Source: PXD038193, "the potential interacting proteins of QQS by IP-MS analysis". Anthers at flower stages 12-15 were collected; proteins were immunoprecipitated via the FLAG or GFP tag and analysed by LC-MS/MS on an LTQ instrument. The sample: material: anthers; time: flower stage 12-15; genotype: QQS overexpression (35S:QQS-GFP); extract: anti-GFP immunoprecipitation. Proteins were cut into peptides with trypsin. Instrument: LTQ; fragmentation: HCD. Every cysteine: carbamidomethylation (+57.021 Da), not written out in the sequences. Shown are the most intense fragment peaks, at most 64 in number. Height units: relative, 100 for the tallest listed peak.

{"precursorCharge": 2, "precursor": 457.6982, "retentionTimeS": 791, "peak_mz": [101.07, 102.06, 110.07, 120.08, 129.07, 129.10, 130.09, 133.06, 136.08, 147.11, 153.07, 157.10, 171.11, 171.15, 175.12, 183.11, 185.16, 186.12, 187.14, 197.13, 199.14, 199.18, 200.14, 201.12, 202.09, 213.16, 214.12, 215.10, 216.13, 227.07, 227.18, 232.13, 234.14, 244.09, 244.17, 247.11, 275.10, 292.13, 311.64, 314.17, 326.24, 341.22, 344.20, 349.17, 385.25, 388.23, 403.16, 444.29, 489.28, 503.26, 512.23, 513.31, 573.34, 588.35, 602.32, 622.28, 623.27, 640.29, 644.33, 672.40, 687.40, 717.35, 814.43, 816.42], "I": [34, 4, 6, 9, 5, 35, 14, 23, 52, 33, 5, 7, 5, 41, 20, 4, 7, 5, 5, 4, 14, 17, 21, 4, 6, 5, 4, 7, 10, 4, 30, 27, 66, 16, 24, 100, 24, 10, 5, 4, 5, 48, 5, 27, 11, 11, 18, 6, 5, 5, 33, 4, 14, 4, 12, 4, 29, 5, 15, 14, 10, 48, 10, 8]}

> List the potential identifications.
[-17.0265]-QYQYDSK
Posterior probability: 98%
Close rivals: none

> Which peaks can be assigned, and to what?
147.11  y1
234.14  y2
349.17  y3
512.23  y4
640.29  y5
275.10  b2
403.16  b3
129.10  y1-H2O
130.09  y1-NH3
216.13  y2-H2O
622.28  y5-H2O
623.27  y5-NH3
311.64  y5-H2O^2+
247.11  a2
101.07  Q immonium
136.08  Y immonium